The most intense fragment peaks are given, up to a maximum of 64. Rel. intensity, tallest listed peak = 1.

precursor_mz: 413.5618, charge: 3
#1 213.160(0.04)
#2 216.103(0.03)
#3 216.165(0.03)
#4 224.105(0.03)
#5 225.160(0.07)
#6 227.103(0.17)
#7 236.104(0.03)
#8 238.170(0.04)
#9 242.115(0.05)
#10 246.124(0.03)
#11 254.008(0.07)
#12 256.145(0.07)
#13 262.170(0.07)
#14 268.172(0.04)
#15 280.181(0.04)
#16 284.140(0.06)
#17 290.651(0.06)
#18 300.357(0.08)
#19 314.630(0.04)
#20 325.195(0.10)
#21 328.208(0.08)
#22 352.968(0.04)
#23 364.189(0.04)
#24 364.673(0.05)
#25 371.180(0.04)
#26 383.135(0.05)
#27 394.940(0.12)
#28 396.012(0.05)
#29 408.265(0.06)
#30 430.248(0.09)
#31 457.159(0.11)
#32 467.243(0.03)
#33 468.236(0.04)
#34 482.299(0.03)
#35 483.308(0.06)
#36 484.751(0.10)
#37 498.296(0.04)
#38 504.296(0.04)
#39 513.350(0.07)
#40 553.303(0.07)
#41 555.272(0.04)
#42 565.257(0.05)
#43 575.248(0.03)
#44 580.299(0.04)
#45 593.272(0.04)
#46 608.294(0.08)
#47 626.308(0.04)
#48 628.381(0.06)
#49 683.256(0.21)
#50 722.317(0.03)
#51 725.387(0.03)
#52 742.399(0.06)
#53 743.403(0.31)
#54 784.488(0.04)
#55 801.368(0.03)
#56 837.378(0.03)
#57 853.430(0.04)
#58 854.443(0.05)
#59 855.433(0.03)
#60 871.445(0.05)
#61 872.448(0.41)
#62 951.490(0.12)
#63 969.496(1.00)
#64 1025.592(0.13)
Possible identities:
1) GLVPEDDTK[Label:2H(4)]EK[Label:2H(4)]	99%
Elemental formula: C52H79[2H]8N13O21; Calculated monoisotopic mass: 1237.6642 Da; Precursor error: -0.5 ppm; Share of listed intensity explained: 47%; Protein's organism: Homo sapiens; Order not shown by the fragments: G1-V3, T8-K9, E10-K11
Fragment assignments: 280.18: y2; 513.35: y4; 628.38: y5; 743.40: y6; 872.45: y7; 969.50: y8; 262.17: y2-H2O; 725.39: y6-H2O; 854.44: y7-H2O; 951.49: y8-H2O; 213.16: LV internal; 227.10: PE internal; 457.16: PEDD internal

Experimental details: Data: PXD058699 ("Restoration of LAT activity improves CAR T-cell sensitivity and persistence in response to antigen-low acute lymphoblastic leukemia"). The biological material was derived from Homo sapiens. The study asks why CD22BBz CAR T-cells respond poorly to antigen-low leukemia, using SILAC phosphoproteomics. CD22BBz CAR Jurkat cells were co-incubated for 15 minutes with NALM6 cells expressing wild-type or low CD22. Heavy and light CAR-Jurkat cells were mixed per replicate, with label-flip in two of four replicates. Digestion of the proteins employed trypsin. Acquisition instrument: Q Exactive HF-X. Peaks come from MaxQuant's processed lists, in which most multiply charged fragments are given as 1+.